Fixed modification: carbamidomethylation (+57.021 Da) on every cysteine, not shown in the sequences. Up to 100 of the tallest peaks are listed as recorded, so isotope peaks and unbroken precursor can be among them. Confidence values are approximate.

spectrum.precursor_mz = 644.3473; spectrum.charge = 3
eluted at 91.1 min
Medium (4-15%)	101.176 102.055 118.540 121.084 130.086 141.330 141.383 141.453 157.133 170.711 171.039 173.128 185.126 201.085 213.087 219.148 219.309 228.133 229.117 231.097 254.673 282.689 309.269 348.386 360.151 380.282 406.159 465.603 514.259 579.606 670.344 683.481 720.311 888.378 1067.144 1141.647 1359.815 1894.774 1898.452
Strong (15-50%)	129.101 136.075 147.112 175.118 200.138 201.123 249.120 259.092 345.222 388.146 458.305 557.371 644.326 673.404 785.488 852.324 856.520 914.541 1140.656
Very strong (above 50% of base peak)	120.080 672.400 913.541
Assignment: EEFVNTANLGAIDVLAVR
Probability: 99%
Calculated monoisotopic mass: 1930.0160 Da; Precursor error: +2.1 ppm; Backbone bonds with an ion: 12 of 17; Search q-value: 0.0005; Neutral mass: 1930.020 Da
Peak labels: y1 at 175.12, y3 at 345.22, y4 at 458.31, y5 at 557.37, y6 at 672.40, y7 at 785.49, y8 at 856.52, y9 at 913.54, y11 at 1140.66, b2 at 259.09, b3 at 406.16, b6 at 720.31, b3-H2O at 388.15, b8-NH3 at 888.38, a1 at 102.06, a2 at 231.10, int(AI-CO) at 157.13, int(AI) at 185.13, int(NL-CO) at 200.14, int(ID-CO) at 201.12, int(NL) at 228.13, int(ID) at 229.12, imm. F at 120.08, imm. F 13C at 121.08, y6 13C at 673.40, y9 13C at 914.54

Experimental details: The sample was obtained from Marchantia polymorpha. Conditions of this sample: run type: fraction series; material: thallus with rhizoids; pooled conditions: Tak-1, Tak-2, Mpfer-1, Mpmri-1; extract: strong cation exchange fractionation; fraction: SCX fraction 6. Digestion of the proteins employed trypsin. Fragmentation by HCD; spectra measured on Q Exactive Plus.